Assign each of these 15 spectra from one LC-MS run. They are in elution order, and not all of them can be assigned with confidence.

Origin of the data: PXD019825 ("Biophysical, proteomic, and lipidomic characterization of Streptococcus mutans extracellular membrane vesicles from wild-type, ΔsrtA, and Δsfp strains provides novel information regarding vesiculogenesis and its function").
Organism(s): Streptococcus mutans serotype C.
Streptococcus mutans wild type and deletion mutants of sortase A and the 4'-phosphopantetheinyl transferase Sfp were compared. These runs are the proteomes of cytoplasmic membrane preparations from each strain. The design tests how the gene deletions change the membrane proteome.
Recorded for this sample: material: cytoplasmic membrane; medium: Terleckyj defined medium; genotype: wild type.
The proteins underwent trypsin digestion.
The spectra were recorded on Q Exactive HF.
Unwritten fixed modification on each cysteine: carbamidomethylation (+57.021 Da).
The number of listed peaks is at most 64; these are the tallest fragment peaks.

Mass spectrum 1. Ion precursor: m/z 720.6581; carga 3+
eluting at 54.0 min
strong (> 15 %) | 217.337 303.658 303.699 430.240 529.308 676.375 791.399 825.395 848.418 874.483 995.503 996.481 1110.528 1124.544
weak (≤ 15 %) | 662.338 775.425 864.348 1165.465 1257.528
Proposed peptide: MRQSCSNTAEFGDFVTGPR (0.90)
Theoretical neutral mass: 2158.9524 Da | Cleavages seen: 8 of 18 | Order taken from the database: M1-N7, T8-A9, T16-R19
Peak identities:
ion	m/z
y4	430.24
y5	529.31
y6	676.38
y7	791.40
y8	848.42
y9	995.50
y10	1124.54
b7	864.35
b10	1165.47

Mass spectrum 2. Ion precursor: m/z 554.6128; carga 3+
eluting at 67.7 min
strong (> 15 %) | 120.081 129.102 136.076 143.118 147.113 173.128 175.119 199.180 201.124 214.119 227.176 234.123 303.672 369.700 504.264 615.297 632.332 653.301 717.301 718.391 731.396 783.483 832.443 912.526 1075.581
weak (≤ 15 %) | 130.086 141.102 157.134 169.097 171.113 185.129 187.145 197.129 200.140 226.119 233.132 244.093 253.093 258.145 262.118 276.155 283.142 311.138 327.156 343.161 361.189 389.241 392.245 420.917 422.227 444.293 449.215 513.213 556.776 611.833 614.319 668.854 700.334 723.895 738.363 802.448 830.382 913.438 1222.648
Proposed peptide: M[+15.9949]IDHFGITVQDLEK (0.99)
Theoretical neutral mass: 1660.8131 Da | Cleavages seen: 9 of 13 | Order taken from the database: M1-H4, F5-G6
Peak identities:
ion	m/z
y1	147.11
y2	276.16
y3	389.24
y4	504.26
y5	632.33
y6	731.40
y7	832.44
b4	513.21
b6	717.30
b7	830.38
y1-H2O	129.10
y1-NH3	130.09
y2-H2O	258.15
y5-H2O	614.32
y5-NH3	615.30
b2-CH4SO	197.13
b4-CH4SO	449.22
b6-CH4SO	653.30
b8-H2O	913.44
a2	233.13
internal VQD	343.16
imm. F	120.08

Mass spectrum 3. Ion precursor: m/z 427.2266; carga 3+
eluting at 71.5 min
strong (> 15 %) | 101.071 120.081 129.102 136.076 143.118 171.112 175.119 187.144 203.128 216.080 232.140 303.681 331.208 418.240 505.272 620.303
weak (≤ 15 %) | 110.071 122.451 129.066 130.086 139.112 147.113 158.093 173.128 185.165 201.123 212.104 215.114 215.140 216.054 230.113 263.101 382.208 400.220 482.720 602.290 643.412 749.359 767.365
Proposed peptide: GLQTIFDSSVGR (0.99)
Theoretical neutral mass: 1278.6568 Da | Cleavages seen: 9 of 11 | Order taken from the database: G1-L2, Q3-T4
Peak identities:
ion	m/z
y1	175.12
y2	232.14
y3	331.21
y4	418.24
y5	505.27
y6	620.30
y7	767.37
b2	171.11
b4	400.22
y1-NH3	158.09
y2-NH3	215.11
y6-H2O	602.29
y7-H2O	749.36
b4-H2O	382.21
a2	143.12
internal TI-CO	187.14
internal QT-H2O	212.10
internal TI	215.14
internal QT	230.11
internal FD	263.10
imm. Q	101.07
imm. F	120.08

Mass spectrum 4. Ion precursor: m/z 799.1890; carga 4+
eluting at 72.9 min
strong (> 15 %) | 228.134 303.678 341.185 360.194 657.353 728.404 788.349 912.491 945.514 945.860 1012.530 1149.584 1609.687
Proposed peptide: VIM[+15.9949]PLENPKREDGPLIILHGNLAPDGAVAK (0.60)
Peak identities:
ion	m/z
y7	657.35
y8	728.40
y11	1012.53
y12	1149.58
y27³⁺	945.51
b3	360.19
internal NL	228.13

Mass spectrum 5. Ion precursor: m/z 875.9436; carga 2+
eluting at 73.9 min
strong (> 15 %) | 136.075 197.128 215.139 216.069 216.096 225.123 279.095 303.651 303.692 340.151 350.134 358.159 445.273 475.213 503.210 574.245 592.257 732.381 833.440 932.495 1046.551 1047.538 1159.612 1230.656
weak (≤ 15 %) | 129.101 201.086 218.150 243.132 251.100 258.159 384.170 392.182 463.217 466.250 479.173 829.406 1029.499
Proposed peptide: ELDYAINVTGTENIAK (0.99)
Theoretical neutral mass: 1749.8785 Da | Cleavages seen: 10 of 15 | Order taken from the database: E1-L2, G10-E12, N13-I14, A15-K16
Peak identities:
ion	m/z
y2	218.15
y4	445.27
y7	732.38
y8	833.44
y9	932.50
y10	1046.55
y11	1159.61
y12	1230.66
b2	243.13
b3	358.16
b5	592.26
y1-H2O	129.10
y10-NH3	1029.50
b2-H2O	225.12
b3-H2O	340.15
b4-H2O	503.21
b5-H2O	574.25
a2	215.14
internal DY-CO	251.10
internal DY	279.10
internal DYA	350.13
internal LDYA	463.22
imm. Y	136.08

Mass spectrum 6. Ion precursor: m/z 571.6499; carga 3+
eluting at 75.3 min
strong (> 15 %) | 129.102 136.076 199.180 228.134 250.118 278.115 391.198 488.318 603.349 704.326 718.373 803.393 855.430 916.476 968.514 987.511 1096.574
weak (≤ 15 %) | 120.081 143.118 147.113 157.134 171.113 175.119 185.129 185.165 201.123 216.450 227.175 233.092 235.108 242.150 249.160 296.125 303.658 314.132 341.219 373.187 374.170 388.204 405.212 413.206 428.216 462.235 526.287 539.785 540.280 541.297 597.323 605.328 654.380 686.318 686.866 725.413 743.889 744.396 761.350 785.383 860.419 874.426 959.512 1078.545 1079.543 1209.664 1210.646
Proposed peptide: LINYLQIHDDVTLR (0.99)
Theoretical neutral mass: 1711.9257 Da | Cleavages seen: 10 of 13 | Order taken from the database: V11-L13
Peak identities:
ion	m/z
y1	175.12
y4	488.32
y5	603.35
y6	718.37
y7	855.43
y7²⁺	428.22
y8	968.51
y9	1096.57
y10	1209.66
y10²⁺	605.33
y11²⁺	686.87
y12²⁺	743.89
b2	227.18
b3	341.22
y9-NH3	1079.54
y9-H2O²⁺	539.79
y9-NH3²⁺	540.28
a2	199.18
internal INY	391.20
internal YLQ	405.21
imm. Y	136.08
y12²⁺ iso1	744.40

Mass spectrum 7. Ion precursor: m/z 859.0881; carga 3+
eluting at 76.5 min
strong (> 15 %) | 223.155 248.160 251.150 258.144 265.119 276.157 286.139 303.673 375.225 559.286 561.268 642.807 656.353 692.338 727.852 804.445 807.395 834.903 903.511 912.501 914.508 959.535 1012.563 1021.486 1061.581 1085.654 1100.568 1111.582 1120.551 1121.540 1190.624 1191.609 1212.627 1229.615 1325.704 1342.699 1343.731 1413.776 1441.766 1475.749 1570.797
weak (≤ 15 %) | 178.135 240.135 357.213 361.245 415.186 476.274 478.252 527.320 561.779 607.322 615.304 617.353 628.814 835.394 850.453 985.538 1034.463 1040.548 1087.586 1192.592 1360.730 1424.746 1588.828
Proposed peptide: HLLNERNEDYVAVDVAEMDITK selected as M+1 (0.90)
Theoretical neutral mass: 2573.2432 Da | Cleavages seen: 12 of 21 | Order taken from the database: H1-L2, L3-E5, R6-D9, A16-M18, T21-K22
Peak identities:
ion	m/z
y2	248.16
y3	361.25
y4	476.27
y7	807.40
y9	1021.49
y10	1120.55
y11	1191.61
b2	251.15
b5	607.32
b9	1121.54
b9²⁺	561.27
b10²⁺	642.81
b11²⁺	692.34
b12²⁺	727.85
b14²⁺	834.90
a2	223.16
internal AVD	286.14
internal DVAE	415.19
Likely also present: KLDGIESAVVNLTTEK, charge 2, m/z 858.97; its peaks: y2 276.16, b3 357.21, y4 478.25, b5 527.32, y7 804.45, y8 903.51, b10 1012.56, y10 1061.58, y11 1190.62, y13 1360.73

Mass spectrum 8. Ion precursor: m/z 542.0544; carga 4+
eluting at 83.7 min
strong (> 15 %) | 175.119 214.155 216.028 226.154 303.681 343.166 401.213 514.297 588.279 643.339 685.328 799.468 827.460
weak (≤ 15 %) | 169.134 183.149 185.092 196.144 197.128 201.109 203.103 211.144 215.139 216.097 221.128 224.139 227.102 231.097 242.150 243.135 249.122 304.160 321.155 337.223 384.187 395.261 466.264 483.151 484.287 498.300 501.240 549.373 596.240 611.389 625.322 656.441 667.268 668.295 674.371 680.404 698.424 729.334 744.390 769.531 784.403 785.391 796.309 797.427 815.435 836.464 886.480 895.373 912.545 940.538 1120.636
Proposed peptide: QIIEFGNPKPLLATEIPER (0.90)
Theoretical neutral mass: 2164.1892 Da | Cleavages seen: 8 of 18 | Order taken from the database: Q1-I2, I3-L12
Peak identities:
ion	m/z
y1	175.12
y2	304.16
y3	401.21
y3²⁺	201.11
y4	514.30
y5	643.34
y6	744.39
y7	815.44
b2	242.15
y3-NH3	384.19
y5-H2O	625.32
y7-H2O	797.43
y10-H2O	1120.64
b2-H2O	224.14
b3-H2O	337.22
b4-H2O	466.26
b7-H2O	784.40
b7-NH3	785.39
a2	214.16
internal PKPLL	549.37

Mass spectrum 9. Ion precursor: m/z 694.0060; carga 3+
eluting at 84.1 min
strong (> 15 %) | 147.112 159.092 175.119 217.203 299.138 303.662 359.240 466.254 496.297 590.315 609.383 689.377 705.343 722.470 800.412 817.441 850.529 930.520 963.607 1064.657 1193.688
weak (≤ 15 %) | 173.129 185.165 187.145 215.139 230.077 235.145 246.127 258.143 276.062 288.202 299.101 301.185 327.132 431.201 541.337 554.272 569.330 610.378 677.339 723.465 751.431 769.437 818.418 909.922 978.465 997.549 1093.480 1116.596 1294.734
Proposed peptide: YYDNDDTETLQILHAIR (0.99)
Theoretical neutral mass: 2078.9909 Da | Cleavages seen: 12 of 16 | Order taken from the database: D3-D6
Peak identities:
ion	m/z
y1	175.12
y2	288.20
y3	359.24
y4	496.30
y5	609.38
y6	722.47
y7	850.53
y8	963.61
y9	1064.66
y10	1193.69
y11	1294.73
b2	327.13
a2	299.14
internal TL-CO	187.15
internal TL	215.14
internal DN	230.08

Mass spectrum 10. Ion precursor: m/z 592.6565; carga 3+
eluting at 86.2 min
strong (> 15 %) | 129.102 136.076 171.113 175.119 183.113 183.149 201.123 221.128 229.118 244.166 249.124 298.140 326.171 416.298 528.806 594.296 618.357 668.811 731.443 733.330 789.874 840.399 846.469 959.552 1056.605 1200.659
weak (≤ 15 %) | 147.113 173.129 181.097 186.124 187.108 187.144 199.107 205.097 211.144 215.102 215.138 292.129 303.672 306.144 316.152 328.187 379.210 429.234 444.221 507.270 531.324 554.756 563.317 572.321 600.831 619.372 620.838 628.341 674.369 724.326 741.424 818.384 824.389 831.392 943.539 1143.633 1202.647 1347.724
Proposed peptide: LDSIFRELNLM[+15.9949]GVPR (0.90)
Theoretical neutral mass: 1774.9400 Da | Cleavages seen: 6 of 14 | Order taken from the database: L1-D2, R6-G12, V13-P14
Peak identities:
ion	m/z
y1	175.12
y3²⁺	186.12
y10	1200.66
y10²⁺	600.83
y11	1347.72
y11²⁺	674.37
b2	229.12
b3	316.15
b4	429.23
b3-H2O	298.14
a2	201.12

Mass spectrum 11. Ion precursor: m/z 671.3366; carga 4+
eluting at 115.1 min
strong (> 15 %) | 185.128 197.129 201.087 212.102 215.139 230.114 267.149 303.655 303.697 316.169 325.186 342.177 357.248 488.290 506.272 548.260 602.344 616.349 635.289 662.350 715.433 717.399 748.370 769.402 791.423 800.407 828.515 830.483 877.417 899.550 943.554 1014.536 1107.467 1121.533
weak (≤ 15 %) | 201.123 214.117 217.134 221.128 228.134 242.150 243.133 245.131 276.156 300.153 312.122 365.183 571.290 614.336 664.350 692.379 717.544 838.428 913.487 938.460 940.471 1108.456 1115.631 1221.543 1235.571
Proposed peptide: LAMVGISEELFEKNPFELSGGQMR (0.90)
Theoretical neutral mass: 2681.3193 Da | Cleavages seen: 8 of 23 | Order taken from the database: L1-A2, V4-K13, P15-F16, G20-R24
Peak identities:
ion	m/z
y5	548.26
y6	635.29
y7	748.37
y8	877.42
y10	1121.53
y11	1235.57
b2	185.13
b3	316.17

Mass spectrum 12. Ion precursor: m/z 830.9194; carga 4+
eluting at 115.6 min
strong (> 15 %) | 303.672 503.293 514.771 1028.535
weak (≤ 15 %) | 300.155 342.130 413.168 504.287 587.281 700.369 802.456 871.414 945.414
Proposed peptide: VGSNDNFDKLTIEIM[+15.9949]TNGTIIPEDALGLSAR (0.60)
Peak identities:
ion	m/z
y5	503.29
y8	802.46
y10	1028.54
y10²⁺	514.77
b11-H2O²⁺	587.28
internal DAL	300.16
internal PED	342.13
internal PEDA	413.17

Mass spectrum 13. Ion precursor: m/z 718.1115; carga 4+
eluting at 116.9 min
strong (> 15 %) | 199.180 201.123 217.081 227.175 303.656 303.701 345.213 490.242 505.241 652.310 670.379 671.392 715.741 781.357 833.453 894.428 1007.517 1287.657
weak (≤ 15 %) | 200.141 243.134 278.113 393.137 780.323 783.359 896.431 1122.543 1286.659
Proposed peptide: IISEDPFKINEIANYDIIEFCPTK (0.90)
Theoretical neutral mass: 2868.4255 Da | Cleavages seen: 9 of 23 | Order taken from the database: S3-E11, I12-Y15, P22-K24
Peak identities:
ion	m/z
y3	345.21
y4	505.24
y5	652.31
y6	781.36
y7	894.43
y8	1007.52
y9	1122.54
b2	227.18
b11	1286.66
a2	199.18
internal IS	201.12
internal SE	217.08
internal EI	243.13
internal NY	278.11
internal NYD	393.14
b11 iso1	1287.66

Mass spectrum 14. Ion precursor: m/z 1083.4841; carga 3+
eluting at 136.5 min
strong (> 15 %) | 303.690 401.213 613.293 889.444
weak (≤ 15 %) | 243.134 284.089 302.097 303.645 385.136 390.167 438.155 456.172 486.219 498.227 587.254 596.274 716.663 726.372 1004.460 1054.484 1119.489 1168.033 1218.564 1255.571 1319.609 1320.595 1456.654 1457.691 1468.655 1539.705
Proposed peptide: ALEGDTAQEDIIM[+15.9949]ELM[+15.9949]HTVDDYIPDPER (0.90)
Theoretical neutral mass: 3247.4537 Da | Cleavages seen: 10 of 27 | Order taken from the database: A1-D5, T6-M16, P24-D25, P26-R28
Peak identities:
ion	m/z
y3	401.21
y5	613.29
y6	726.37
y7	889.44
y8	1004.46
y9	1119.49
y10	1218.56
y11	1319.61
y12	1456.65
b5	486.22
y4-H2O	498.23
y5-NH3	596.27
y13-CH4SO	1539.71
internal LE	243.13
internal EGD-H2O	284.09
internal EGD	302.10
internal IM[+15.9949]E	390.17

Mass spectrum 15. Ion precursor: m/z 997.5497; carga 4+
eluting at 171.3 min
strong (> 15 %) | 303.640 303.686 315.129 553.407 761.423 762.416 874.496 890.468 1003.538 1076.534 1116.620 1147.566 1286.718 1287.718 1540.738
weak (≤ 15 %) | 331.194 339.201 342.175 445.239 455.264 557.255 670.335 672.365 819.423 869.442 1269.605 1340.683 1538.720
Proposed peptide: KVILVGDGAVGSSYAFALVNQGIAQELGIIEIPQLFEK (0.60)
Peak identities:
ion	m/z
y6	761.42
y7	874.50
y8	1003.54
y9	1116.62
y11	1286.72
b5	553.41
internal IPQ	339.20
internal VNQ	342.18
y11 iso1	1287.72
Likely also present: ANEIELQALTQEIYDLAGEAFNINSPK, charge 3, m/z 997.84; its peaks: b3 315.13, y3 331.19, y4 445.24, b5 557.26, b6 670.34, y6 672.37, y8 890.47, y10 1076.53, y11 1147.57